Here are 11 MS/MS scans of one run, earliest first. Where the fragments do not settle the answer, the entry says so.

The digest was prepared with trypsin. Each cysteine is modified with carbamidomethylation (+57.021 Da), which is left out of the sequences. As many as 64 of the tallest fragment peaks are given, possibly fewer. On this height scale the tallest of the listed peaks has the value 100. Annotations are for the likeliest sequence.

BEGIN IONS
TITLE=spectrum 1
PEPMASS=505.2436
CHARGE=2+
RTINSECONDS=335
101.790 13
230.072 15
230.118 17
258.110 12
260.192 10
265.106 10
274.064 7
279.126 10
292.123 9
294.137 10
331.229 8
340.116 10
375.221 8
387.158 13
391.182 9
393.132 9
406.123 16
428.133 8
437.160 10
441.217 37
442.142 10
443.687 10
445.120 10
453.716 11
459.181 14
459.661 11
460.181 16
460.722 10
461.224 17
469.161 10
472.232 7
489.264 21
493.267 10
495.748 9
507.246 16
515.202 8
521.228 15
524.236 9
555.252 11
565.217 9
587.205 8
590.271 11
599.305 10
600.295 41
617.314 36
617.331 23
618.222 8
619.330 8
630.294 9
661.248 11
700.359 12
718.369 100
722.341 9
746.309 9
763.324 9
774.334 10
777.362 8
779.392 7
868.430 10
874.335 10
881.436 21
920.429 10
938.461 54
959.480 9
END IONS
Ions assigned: nothing assigned
Possible sequences: not identified
Neutral mass: 1008.473 Da

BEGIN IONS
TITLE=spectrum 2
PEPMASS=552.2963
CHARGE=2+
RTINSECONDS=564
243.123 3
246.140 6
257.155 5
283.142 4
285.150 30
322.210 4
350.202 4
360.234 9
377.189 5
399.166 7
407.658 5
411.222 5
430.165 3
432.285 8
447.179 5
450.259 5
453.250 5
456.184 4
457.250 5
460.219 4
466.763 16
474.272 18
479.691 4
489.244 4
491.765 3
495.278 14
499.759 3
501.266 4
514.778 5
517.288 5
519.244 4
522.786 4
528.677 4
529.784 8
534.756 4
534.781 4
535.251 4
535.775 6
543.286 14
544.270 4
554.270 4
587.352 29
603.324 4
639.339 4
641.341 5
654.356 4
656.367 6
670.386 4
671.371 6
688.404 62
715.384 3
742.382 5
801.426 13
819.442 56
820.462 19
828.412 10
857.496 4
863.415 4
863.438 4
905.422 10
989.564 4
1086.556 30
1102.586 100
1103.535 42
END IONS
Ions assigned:
- y3, 360.234
- y4, 474.272
- y5, 587.352
- y6, 688.404
- y7, 819.442
- y8++, 466.763
- y9, 989.564
- y9++, 495.278
- b3, 285.150
- y4-NH3, 457.250
- y6-H2O, 670.386
- y6-NH3, 671.371
- y7-H2O, 801.426
- b4-NH3, 399.166
- a3, 257.155
- precursor-H2O++, 543.286
- int MTLN, 460.219
Possible sequences:
#1 NGIMTLNGKR 0.99
Calculated mass: 1102.5917 Da; Bond coverage: 7 of 9; Neutral mass: 1102.578 Da

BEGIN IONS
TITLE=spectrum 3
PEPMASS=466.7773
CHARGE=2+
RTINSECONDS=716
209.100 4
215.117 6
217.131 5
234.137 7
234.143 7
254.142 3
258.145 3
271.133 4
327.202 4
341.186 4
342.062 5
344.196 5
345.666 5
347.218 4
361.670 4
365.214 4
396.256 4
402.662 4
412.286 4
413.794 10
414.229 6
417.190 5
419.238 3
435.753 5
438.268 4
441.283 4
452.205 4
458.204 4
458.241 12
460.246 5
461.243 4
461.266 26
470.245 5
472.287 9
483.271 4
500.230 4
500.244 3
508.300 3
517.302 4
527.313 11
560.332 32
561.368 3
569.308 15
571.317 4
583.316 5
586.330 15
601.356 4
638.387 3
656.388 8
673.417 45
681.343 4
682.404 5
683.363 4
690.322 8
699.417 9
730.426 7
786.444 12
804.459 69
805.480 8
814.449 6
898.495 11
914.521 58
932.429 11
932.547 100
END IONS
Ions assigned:
- y2, 234.143
- y3, 347.218
- y4, 461.266
- y5, 560.332
- y6, 673.417
- y7, 804.459
- b4, 472.287
- b5, 586.330
- b6, 699.417
- b7, 786.444
- y6-NH3, 656.388
- b5-NH3, 569.308
- precursor, 932.547
- int MLV, 344.196
- int VNIS, 414.229
- int MLVN, 458.241
Possible sequences:
#1 KMLVNISK 0.98
Calculated mass: 931.5525 Da; Bond coverage: 7 of 7; Neutral mass: 931.540 Da

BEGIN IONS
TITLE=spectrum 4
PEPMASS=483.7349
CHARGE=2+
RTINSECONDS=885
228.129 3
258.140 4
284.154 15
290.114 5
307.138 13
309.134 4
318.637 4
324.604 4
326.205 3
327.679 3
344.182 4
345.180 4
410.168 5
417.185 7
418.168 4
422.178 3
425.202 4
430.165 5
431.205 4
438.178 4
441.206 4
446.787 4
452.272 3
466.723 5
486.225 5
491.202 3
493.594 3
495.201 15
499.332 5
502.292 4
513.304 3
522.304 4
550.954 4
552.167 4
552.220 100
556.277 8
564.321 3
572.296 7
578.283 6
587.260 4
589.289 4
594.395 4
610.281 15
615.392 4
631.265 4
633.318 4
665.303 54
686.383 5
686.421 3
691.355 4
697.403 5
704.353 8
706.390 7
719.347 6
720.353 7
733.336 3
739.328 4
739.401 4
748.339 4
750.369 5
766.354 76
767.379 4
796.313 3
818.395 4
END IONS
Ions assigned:
- y2, 307.138
- y3, 438.178
- y4, 495.201
- y5, 552.220
- y6, 665.303
- y7, 766.354
- y2-NH3, 290.114
- y7-H2O, 748.339
- b3-H2O, 284.154
Possible sequences:
#1 TVTIGGMCK 0.98
Calculated mass: 965.4674 Da; Bond coverage: 6 of 8; Neutral mass: 965.455 Da

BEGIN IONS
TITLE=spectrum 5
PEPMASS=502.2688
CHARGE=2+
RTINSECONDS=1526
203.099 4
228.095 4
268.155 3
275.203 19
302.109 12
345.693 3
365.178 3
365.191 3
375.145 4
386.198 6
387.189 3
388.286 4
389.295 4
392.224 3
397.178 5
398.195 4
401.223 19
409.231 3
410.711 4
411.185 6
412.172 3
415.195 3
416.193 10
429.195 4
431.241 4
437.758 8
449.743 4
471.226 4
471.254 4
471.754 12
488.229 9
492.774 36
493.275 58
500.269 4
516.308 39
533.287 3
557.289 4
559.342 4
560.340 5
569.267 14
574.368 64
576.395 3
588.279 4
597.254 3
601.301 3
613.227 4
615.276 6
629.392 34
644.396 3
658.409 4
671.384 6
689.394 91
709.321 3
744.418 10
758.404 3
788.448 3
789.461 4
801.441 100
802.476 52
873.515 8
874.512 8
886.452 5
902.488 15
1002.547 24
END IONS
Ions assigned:
- y4, 516.308
- y5, 629.392
- y6, 744.418
- y7, 801.441
- y7++, 401.223
- y8, 902.488
- b2, 203.099
- b4, 375.145
- b5, 488.229
- y3-NH3, 386.198
Possible sequences:
#1 TTGDIILDR 0.80
Neutral mass: 1002.523 Da

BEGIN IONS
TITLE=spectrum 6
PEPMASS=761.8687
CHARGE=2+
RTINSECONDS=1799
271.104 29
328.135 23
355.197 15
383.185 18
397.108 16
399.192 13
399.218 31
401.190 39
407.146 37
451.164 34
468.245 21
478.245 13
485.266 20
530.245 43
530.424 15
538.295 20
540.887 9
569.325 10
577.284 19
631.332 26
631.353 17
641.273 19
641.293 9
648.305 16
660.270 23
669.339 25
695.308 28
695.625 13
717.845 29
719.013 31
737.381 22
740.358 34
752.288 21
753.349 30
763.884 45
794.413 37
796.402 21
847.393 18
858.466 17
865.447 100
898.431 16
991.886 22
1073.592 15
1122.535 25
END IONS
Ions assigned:
- y5, 631.332
- y6, 794.413
- y7, 865.447
- y9, 1122.535
- b5, 530.245
- y4-NH3, 485.266
- y12-NH3++, 717.845
- b4-H2O, 383.185
- b6-NH3, 641.273
- precursor-NH3++, 753.349
Possible sequences:
#1 AESLEQAYELNQK 0.75
Neutral mass: 1521.723 Da

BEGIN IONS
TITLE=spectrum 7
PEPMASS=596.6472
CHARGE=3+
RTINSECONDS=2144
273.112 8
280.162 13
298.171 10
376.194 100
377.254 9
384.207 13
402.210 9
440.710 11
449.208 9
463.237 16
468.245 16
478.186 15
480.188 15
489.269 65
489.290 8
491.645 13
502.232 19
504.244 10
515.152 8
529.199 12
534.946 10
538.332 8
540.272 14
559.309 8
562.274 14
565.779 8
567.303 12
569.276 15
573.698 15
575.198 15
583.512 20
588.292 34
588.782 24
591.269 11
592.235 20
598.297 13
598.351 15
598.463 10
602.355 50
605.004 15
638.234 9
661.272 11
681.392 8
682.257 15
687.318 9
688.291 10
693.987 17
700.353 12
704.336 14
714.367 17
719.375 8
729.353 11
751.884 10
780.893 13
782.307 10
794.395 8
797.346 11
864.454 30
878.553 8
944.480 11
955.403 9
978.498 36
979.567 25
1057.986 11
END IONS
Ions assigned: nothing assigned
Possible sequences: unidentified
Neutral mass: 1786.920 Da

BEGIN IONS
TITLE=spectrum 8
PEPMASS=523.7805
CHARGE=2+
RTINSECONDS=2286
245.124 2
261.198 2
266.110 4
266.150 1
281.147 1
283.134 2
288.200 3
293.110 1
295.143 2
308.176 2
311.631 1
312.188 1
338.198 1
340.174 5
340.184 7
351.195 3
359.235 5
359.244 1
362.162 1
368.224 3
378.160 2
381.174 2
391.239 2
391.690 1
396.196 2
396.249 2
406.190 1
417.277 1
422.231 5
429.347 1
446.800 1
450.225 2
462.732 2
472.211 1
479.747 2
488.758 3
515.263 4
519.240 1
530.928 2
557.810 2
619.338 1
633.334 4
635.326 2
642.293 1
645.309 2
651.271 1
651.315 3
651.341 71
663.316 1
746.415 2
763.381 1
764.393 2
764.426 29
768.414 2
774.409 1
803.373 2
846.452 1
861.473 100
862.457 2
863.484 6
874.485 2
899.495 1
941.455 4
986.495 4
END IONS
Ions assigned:
- y2, 288.200
- y3, 359.244
- y5, 651.341
- y6, 764.426
- y7, 861.473
- b3, 283.134
- y5-H2O, 633.334
- y6-H2O, 746.415
- y7-H2O++, 422.231
- y8-NH3++, 479.747
- b3-NH3, 266.110
- precursor-NH3++, 515.263
- int EY, 293.110
- int PLE, 340.184
Possible sequences:
#1 ANPLEYAIR 0.90
Calculated mass: 1045.5556 Da; Bond coverage: 5 of 8; Neutral mass: 1045.546 Da

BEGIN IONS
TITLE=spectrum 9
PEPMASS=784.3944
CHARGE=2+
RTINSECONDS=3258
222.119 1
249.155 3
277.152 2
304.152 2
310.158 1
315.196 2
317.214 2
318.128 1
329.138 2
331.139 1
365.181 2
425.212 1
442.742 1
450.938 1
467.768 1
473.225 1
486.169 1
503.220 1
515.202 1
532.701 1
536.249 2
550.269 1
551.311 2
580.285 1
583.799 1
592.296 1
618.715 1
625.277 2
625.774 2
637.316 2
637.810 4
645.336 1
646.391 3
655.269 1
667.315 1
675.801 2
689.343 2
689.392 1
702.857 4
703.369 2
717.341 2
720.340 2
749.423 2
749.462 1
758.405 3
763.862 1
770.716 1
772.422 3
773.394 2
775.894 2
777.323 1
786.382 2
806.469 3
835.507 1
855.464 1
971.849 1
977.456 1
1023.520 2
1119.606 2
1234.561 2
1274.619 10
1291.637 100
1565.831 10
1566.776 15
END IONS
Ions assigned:
- y3, 317.214
- y5, 551.311
- y8, 806.469
- y10, 1023.520
- y13, 1291.637
- y14++, 702.857
- b2, 277.152
- y13-NH3, 1274.619
- y13-H2O++, 637.316
- y13-NH3++, 637.810
- b12-NH3, 1234.561
- a2, 249.155
- int PNGGC, 486.169
Possible sequences:
#1 YLPNGGCGVVSFGLK 0.90
Calculated mass: 1566.7864 Da; Bond coverage: 6 of 14; Neutral mass: 1566.774 Da

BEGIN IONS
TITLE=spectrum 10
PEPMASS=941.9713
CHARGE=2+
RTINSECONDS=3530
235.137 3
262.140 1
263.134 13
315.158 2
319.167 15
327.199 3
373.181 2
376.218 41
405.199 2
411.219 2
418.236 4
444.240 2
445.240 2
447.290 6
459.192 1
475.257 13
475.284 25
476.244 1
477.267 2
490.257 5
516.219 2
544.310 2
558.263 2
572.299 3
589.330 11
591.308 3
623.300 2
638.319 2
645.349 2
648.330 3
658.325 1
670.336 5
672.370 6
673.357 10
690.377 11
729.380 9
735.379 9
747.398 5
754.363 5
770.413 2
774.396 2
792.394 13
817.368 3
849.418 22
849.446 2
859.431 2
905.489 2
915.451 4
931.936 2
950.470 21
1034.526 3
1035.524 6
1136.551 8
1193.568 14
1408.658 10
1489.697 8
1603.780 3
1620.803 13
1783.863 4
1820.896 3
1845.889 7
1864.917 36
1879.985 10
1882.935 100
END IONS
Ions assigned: nothing assigned
Possible sequences: unassigned
Neutral mass: 1881.928 Da

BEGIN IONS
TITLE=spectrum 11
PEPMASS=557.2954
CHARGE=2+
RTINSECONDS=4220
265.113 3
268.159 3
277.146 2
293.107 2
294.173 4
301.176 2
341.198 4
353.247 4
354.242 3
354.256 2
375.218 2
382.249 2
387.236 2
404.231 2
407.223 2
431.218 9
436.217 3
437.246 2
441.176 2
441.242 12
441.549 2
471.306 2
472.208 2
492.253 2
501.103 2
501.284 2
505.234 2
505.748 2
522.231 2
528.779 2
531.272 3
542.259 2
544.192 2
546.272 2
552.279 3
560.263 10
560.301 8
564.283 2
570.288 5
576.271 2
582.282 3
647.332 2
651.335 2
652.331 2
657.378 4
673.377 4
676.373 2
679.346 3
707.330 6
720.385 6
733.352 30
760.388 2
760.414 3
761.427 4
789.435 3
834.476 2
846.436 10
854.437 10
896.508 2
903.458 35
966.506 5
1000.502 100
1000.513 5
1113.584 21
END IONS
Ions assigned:
- y3, 441.242
- y4, 570.288
- y5, 733.352
- y6, 846.436
- y7, 903.458
- y8, 1000.513
- y4-H2O, 552.279
Possible sequences:
#1 LPGIYEFFK 0.98
Calculated mass: 1112.5906 Da; Bond coverage: 6 of 8; Neutral mass: 1112.576 Da